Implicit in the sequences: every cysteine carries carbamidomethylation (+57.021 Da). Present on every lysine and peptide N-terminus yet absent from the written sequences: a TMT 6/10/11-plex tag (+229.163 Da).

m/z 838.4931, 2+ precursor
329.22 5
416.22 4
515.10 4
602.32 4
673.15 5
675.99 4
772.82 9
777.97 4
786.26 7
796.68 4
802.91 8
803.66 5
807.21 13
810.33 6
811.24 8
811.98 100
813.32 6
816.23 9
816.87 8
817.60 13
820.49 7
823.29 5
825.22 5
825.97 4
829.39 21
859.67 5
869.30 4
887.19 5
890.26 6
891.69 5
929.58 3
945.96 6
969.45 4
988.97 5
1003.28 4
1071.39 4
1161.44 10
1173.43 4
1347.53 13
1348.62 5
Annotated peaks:
890.26,y8
1003.28,y9 +L
1161.44,y11 +SA
1347.53,y13 +SV
515.10,b3 +VSV
673.15,b5 +SA
786.26,b6 +L
887.19,b7 +T
1071.39,b9 +LA
869.30,b7-H2O
829.39,precursor-H2O 2+
1348.62,y13 13C
ID: VSVSALTLATETVR, probability 99%
Modifications: only the fixed ones | Formula: C70[13C]4H131N18[15N]O24 | Calculated mass: 1674.9719 Da | Precursor mass error: -0.1 ppm | Intensity explained: 25% | Bond coverage: 6 of 13 | Protein match: T-complex protein 1 subunit delta (Cct4, P80315) | Residues: 514-527 | Protein's organism: Mus musculus | Termini: one end was not made by the enzyme

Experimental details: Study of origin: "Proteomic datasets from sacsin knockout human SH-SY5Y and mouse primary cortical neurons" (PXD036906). Sampled organism(s): Mus musculus. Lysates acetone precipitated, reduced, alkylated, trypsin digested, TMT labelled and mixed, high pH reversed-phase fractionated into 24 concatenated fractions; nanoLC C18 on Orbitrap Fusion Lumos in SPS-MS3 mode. Digestion: trypsin. Fragmentation was done with CID. Fragments were measured at unit resolution, so match them within 0.5 m/z.